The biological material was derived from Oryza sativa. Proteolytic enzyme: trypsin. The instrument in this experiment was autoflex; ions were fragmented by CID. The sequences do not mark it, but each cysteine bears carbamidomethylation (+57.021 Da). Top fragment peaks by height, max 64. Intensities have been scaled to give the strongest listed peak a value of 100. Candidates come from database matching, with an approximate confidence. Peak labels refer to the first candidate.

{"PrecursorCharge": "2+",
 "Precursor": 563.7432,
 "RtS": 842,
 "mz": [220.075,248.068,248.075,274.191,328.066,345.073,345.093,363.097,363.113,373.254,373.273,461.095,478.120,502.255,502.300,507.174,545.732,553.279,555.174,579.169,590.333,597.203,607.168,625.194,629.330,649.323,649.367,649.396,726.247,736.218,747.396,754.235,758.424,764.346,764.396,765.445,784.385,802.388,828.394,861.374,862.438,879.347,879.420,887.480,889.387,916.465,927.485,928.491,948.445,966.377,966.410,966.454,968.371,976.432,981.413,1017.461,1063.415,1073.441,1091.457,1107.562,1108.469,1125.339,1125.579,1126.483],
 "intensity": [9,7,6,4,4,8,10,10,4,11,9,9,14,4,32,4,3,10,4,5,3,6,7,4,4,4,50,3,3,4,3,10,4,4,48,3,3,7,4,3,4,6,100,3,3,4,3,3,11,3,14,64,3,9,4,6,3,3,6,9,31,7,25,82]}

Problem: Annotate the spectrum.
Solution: 274.19 y2, 373.25 y3, 502.30 y4, 649.37 y5, 764.40 y6, 879.42 y7, 966.45 y8, 248.07 b2, 363.10 b3, 478.12 b4, 625.19 b5, 754.24 b6, 948.45 y8-H2O, 345.09 b3-H2O, 736.22 b6-H2O, 220.08 a2, 1126.48 prec, 507.17 internal DDFE

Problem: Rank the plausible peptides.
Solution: CSDDFEVVR - 99%